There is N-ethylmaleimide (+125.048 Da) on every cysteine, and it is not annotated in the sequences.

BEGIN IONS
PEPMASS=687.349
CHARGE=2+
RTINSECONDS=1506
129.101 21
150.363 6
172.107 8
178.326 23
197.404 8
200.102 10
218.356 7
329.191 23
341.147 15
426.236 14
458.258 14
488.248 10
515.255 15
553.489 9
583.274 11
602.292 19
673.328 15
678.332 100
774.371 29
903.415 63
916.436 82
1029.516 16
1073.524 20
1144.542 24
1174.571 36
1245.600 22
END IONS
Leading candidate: KTDLPTTEEPSR
Est. probability: 90%
Could also be: nothing close
Modified residues: none
Formula: C57H96N16O23
Monoisotopic mass: 1372.6834 Da
Explained intensity: 46%
Bonds covered: 5 of 11
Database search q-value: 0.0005
Termini: one end was not made by the enzyme
Residues whose order the peaks leave open: P5-E8, E9-R12
Peak assignments: precursor-18(2+) at 678.332 | y8 at 916.436 | y10 at 1144.542 | y11 at 1245.600 | y9 at 1029.516 | y9(2+) at 515.255 | b4 at 458.258 | y4 at 488.248

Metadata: Species listed for the study: Yarrowia lipolytica and Rhodotorula toruloides. Sample conditions: strain: IFO0880; material: cells; method: label-free data-dependent acquisition, Orbitrap Fusion Lumos. Digestion was done with trypsin. Fragmentation mode: HCD.